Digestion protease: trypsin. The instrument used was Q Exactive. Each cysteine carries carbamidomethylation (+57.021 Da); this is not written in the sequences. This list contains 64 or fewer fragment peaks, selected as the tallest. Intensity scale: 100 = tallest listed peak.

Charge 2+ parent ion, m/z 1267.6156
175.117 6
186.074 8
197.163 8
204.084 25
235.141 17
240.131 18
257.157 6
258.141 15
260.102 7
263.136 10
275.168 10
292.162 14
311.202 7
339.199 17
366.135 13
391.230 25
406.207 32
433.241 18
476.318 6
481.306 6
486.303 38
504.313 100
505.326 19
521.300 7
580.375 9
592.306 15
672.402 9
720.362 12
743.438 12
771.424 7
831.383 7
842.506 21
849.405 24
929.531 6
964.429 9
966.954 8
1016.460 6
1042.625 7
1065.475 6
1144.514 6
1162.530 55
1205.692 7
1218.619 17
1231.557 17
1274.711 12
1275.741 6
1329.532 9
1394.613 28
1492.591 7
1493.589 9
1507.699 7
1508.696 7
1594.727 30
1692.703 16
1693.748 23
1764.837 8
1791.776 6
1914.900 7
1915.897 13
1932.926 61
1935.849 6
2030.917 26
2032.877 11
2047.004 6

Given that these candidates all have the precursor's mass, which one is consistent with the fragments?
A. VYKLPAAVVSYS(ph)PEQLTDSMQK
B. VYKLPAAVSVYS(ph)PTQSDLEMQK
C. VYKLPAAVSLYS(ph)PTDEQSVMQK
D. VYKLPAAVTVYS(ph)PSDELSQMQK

Choice C (VYKLPAAVSLYS(ph)PTDEQSVMQK). Number of matched b and y ions: 11 for A, 12 for B, 22 for C and 17 for D.

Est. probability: 99%
Ions assigned:
235.141,a2
240.131,internal PAA
257.157,y2-H2O
258.141,y2-NH3
260.102,internal MQ
263.136,b2
275.168,y2
292.162,internal YK
339.199,internal PAAV
391.230,b3
406.207,y3
476.318,a4
486.303,b4-H2O
504.313,b4
592.306,y5
672.402,b6
720.362,y6
743.438,b7
831.383,y7-H2O
842.506,b8
849.405,y7
929.531,b9
964.429,y8
966.954,y18-H3PO4++
1042.625,b10
1065.475,y9
1144.514,y10-H2O
1162.530,y10
1205.692,b11
1218.619,prec-H3PO4++
1231.557,y11-H3PO4
1274.711,b12-H3PO4
1329.532,y11
1394.613,y12-H3PO4
1492.591,y12
1493.589,y12 isotope
1507.699,y13-H3PO4
1508.696,y13-H3PO4 isotope
1594.727,y14-H3PO4
1692.703,y14
1764.837,y16-H3PO4
1791.776,y15
1932.926,y18-H3PO4
2030.917,y18